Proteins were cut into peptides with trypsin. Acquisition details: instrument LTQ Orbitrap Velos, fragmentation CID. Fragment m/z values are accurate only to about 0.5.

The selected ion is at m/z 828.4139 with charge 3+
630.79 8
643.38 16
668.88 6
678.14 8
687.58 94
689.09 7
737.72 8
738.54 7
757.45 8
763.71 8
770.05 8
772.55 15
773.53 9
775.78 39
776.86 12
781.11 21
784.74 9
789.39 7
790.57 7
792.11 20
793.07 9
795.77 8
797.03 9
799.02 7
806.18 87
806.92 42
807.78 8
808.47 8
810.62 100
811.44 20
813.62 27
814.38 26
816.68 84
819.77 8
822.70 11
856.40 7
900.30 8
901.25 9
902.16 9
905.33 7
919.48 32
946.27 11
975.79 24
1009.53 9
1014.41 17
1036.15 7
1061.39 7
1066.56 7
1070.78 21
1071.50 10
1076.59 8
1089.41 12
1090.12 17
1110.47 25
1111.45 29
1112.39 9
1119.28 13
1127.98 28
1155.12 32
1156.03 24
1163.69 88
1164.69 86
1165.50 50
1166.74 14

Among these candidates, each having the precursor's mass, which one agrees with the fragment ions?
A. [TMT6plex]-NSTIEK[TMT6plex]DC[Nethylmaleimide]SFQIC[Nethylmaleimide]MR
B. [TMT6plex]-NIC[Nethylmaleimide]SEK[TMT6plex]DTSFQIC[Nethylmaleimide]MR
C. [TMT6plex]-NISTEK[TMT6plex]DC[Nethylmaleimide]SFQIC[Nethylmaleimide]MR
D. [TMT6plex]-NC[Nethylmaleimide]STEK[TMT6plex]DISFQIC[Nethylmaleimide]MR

B, that is, [TMT6plex]-NIC[Nethylmaleimide]SEK[TMT6plex]DTSFQIC[Nethylmaleimide]MR. How many b and y ions match? 9 for A, 16 for B, 10 for C and 8 for D.

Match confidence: very strong
Ion assignments:
- 687.58: b7++
- 757.45: y5-H2O
- 772.55: b4 or b9-H2O++
- 792.11: y10++
- 822.70: precursor-H2O+++
- 856.40: y11++
- 900.30: y12++
- 905.33: y6-NH3
- 975.79: b12++
- 1009.53: y7
- 1070.78: y14++
- 1110.47: y8
- 1155.12: b14++